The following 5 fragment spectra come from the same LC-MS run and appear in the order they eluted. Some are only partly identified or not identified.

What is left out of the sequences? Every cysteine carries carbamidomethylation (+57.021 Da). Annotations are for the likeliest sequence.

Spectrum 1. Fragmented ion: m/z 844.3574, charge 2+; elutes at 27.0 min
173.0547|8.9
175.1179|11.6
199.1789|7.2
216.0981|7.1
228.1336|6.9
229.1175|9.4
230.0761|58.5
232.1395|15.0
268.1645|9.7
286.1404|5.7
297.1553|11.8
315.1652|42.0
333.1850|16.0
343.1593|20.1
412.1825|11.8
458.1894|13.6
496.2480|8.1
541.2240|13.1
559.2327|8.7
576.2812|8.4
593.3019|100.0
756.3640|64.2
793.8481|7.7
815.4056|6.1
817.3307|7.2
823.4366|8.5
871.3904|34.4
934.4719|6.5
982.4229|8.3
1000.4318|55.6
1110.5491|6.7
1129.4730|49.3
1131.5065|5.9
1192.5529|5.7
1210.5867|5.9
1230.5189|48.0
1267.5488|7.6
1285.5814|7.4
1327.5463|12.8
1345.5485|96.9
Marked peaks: 175.12 is y1 +R, 232.14 is y2 +G, 333.19 is y3 +T, 496.25 is y4 +Y, 593.30 is y5 +P, 756.36 is y6 +Y, 871.39 is y7 +D, 1000.43 is y8 +E, 1129.47 is y9 +E, 1230.52 is y10 +T, 1345.55 is y11 +D, 173.05 is b2 +N[+0.9840]G, 230.08 is b3 +G, 343.16 is b4 +I, 458.19 is b5 +D, 559.23 is b6 +T, 982.42 is y8-18, 1327.55 is y11-18, 541.22 is b6-18, 315.17 is a4, 228.13 is internal GGI, 229.12 is internal ID, 286.14 is internal GID
Sequence: N[+0.9840]GGIDTEEDYPYTGR
Estimated probability: 98%
Measured neutral mass: 1686.700 Da

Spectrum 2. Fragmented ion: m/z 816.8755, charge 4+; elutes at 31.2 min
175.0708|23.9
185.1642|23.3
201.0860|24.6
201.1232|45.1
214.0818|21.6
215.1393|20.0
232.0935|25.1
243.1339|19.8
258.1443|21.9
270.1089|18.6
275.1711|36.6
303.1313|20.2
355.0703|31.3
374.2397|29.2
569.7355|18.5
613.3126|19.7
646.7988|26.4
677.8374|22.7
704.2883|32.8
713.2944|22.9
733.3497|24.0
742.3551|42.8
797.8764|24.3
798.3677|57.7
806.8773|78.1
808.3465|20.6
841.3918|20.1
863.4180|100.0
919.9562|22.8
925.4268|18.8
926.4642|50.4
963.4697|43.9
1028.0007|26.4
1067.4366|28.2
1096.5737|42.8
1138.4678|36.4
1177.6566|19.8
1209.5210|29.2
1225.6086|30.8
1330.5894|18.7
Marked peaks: 275.17 is y2 +QK, 374.24 is y3 +V, 926.46 is y8, 1096.57 is y10 +GI, 1225.61 is y11 +E, 613.31 is y11^2, 677.84 is y12^2 +E, 742.36 is y13^2 +E, 806.88 is y14^2 +E, 863.42 is y15^2 +I, 919.96 is y16^2 +L, 963.47 is y17^2 +S, 1028.00 is y18^2 +E, 175.07 is b2 +SS, 232.09 is b3 +G, 303.13 is b4 +A, 1067.44 is b11, 1138.47 is b12 +A, 569.74 is b12^2, 1209.52 is b13 +A, 713.29 is b15^2 +ES, 258.14 is y2-17, 733.35 is y13-18^2, 797.88 is y14-18^2, 798.37 is y14-17^2, 214.08 is b3-18, 704.29 is b15-18^2, 201.09 is internal AE, 201.12 is internal SL, 215.14 is internal IE-28, 243.13 is internal IE
Sequence: SSGAADDKN[+0.9840]GYAAESLIEEEEGINDHSVVQK isolated at M+1
Estimated probability: 90%
Measured neutral mass: 3263.473 Da (M+1 peak)

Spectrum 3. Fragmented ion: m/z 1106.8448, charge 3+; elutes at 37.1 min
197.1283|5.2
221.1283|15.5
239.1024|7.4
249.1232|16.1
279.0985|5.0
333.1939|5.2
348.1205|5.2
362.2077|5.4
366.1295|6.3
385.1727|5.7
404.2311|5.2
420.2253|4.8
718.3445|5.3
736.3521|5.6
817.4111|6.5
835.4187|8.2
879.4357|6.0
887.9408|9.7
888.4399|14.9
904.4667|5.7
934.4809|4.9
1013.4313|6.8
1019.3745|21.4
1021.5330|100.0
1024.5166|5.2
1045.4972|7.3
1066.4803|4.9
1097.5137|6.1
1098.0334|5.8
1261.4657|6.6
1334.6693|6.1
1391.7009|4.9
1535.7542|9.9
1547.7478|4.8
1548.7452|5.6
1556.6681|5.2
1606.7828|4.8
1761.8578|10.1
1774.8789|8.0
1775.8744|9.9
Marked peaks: 239.10 is y2 +GY, 1019.37 is y9, 1261.47 is y12 +AGN, 1556.67 is y15 +PVV, 249.12 is b2 +TF, 362.21 is b3 +L, 736.35 is b7, 835.42 is b8 +V, 934.48 is b9 +V, 1535.75 is b14, 1761.86 is b16 +PE, 718.34 is b7-18, 817.41 is b8-18, 221.13 is a2
Sequence: TFLTSDAVVTENKEPEPVVAGNPM[+15.9949]DNSGYGY isolated at M+1
Estimated probability: 85%
Measured neutral mass: 3317.513 Da (M+1 peak)

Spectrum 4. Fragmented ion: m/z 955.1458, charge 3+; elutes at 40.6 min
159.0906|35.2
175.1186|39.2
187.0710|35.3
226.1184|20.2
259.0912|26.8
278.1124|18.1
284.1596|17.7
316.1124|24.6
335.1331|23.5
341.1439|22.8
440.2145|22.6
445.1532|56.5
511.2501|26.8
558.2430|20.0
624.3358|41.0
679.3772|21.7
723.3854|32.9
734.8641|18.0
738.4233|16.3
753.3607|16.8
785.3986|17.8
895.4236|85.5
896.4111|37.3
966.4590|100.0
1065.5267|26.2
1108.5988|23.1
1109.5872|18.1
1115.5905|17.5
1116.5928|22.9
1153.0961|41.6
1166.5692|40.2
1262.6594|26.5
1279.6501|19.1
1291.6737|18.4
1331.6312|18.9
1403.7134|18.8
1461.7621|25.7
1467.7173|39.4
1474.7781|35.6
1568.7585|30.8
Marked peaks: 175.12 is y1 +R, 1108.60 is y10, 1467.72 is y13 +PDM[+15.9949], 1568.76 is y14 +T, 1153.10 is y22^2, 187.07 is b2 +GE, 316.11 is b3 +E, 445.15 is b4 +E, 558.24 is b5 +I, 1403.71 is y13-64, 341.14 is internal PDGA, 440.21 is internal PDGAV, 511.25 is internal PDGAVA
Sequence: GEEEIPDGAVALITPDM[+15.9949]PDVLSHVSVR isolated at M+1
Estimated probability: 85%
Measured neutral mass: 2862.416 Da (M+1 peak)

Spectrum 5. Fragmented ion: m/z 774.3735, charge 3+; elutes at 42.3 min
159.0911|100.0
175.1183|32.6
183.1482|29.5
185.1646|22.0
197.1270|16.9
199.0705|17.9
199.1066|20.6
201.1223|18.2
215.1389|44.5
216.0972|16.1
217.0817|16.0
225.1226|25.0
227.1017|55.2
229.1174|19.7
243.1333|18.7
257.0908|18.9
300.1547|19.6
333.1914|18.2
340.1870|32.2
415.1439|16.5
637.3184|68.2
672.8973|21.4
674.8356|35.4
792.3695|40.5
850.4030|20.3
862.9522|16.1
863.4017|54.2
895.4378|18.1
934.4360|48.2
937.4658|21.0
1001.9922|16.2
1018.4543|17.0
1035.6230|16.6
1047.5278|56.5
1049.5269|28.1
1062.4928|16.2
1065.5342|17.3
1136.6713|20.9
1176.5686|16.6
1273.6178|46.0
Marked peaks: 175.12 is y1 +R, 850.40 is y8, 1001.99 is y18^2, 217.08 is b2 +ES, 199.07 is b2-18, 415.14 is b4-18, 1018.45 is b9-18
Sequence: ESTDVEDLFIAHIAGM[+15.9949]DTLAR isolated at M+1
Estimated probability: 55%
Measured neutral mass: 2320.099 Da (M+1 peak)

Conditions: The sample was prepared from Nicotiana benthamiana. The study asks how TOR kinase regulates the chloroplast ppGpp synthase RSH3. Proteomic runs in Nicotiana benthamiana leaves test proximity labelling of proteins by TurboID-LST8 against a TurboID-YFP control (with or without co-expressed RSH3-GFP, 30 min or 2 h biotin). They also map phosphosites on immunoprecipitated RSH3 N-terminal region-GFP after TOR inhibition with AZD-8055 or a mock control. Conditions of this sample: material: leaf; treatment: biotin labelling; time: 2 h; extract: streptavidin enrichment of biotinylated proteins. The sample was digested using trypsin. Precursors were fragmented using HCD; instrument: Q Exactive.